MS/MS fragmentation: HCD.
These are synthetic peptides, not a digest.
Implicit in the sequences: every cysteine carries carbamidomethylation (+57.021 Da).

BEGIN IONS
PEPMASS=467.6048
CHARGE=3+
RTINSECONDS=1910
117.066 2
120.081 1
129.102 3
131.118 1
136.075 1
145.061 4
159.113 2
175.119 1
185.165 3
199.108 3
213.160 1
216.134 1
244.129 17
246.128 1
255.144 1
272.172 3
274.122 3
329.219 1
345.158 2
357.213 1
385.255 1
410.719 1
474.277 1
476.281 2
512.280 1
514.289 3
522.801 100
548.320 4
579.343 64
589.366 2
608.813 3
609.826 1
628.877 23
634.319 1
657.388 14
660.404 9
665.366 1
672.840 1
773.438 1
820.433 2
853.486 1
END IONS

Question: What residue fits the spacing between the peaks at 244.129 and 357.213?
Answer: That is a gap of 113.084, so it matches leucine or isoleucine (L/I) (residue mass 113.084).

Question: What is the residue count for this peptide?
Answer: A total of 13 residues.

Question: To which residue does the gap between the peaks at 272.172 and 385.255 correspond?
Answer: For a gap of 113.083, the match is leucine or isoleucine (L/I), with residue mass 113.084.

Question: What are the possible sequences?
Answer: SGVIPRSGVYIPR
P(correct): 99%

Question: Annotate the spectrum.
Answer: 175.119 (y1) | 272.172 (y2) | 385.255 (y3) | 548.320 (y4) | 474.277 (y8++) | 522.801 (y9++) | 579.343 (y10++) | 628.877 (y11++) | 657.388 (y12++) | 145.061 (b2) | 244.129 (b3) | 357.213 (b4) | 853.486 (b9) | 255.144 (y2-NH3) | 514.289 (y9-NH3++) | 117.066 (a2) | 216.134 (a3) | 329.219 (a4) | 185.165 (internal-VI-CO) | 213.160 (internal-VI) | 136.075 (Imm-Y)

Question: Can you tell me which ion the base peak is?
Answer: The identity of the m/z 522.801 peak is y9++: the last 9 residues (PRSGVYIPR), charge 2+.

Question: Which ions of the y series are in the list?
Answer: y1, y2, y3, y4, y8, y9, y10, y11 and y12.

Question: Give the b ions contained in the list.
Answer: b2, b3, b4 and b9.

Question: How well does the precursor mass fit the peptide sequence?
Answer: m/z (calc) = 467.6051; error = -0.7 ppm.